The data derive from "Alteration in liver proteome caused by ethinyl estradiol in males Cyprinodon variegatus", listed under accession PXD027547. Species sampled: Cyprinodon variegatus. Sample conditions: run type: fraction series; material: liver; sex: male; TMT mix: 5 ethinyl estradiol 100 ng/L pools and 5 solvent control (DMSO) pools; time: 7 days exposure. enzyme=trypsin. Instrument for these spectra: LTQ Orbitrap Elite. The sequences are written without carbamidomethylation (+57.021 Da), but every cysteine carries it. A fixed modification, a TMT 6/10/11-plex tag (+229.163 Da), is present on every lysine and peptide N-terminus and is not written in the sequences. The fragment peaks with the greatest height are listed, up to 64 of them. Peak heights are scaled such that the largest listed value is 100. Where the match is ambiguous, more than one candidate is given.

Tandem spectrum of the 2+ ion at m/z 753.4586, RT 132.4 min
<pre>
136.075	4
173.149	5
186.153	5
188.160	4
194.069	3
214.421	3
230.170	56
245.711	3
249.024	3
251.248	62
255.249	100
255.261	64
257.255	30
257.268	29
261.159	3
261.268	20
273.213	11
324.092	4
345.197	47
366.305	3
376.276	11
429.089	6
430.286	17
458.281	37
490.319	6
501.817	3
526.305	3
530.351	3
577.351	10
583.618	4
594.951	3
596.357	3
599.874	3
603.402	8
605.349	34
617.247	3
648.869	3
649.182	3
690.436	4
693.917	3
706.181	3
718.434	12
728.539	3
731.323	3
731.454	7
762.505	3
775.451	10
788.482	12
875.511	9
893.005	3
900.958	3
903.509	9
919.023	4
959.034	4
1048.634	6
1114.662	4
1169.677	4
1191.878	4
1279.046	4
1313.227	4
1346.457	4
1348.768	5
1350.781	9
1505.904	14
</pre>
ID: DLFLGQINK, 0.99
Molecular formula: C64[13C]8H118N14[15N]2O18
Theoretical neutral mass: 1504.9019 Da
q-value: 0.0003
Neutral mass: 1504.903 Da
Order not fixed by the main ion series: none
Interpreted peaks: 376.28 y1 +K, 490.32 y2 +N, 603.40 y3 +I, 731.45 y4 +Q, 788.48 y5 +G, 1048.63 y7 +FL, 345.20 b1 +D, 458.28 b2 +L, 605.35 b3 +F, 718.43 b4 +L, 775.45 b5 +G, 903.51 b6 +Q, 430.29 a2, 577.35 a3, 690.44 a4, 1505.90 precursor, 230.17 intact tag